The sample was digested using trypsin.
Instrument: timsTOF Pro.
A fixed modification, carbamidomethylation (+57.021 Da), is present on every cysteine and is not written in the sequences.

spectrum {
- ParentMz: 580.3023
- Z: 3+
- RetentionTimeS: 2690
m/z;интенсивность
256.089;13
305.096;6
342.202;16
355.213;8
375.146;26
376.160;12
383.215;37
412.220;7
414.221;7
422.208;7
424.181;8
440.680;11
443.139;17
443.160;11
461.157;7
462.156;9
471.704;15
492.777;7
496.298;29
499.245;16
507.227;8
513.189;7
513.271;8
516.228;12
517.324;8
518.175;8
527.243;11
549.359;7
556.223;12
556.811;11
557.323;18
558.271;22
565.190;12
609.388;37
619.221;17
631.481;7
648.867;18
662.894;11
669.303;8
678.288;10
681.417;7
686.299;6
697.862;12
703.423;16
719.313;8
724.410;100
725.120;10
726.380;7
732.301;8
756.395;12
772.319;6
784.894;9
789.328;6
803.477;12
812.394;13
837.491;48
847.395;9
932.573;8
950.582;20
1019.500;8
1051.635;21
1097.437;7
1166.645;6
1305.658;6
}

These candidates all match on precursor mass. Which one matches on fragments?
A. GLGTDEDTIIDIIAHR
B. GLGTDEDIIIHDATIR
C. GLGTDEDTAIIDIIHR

Option A. Counting the matched b and y ions gives 11 for A, 4 for B and 6 for C.

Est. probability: 99%
Interpreted peaks:
342.20 IID internal
383.22 y3
496.30 y4
609.39 y5
724.41 y6
756.40 y13^2+
784.89 y14^2+
789.33 b8
837.49 y7
932.57 y8-H2O
950.58 y8
1051.64 y9
1166.65 y10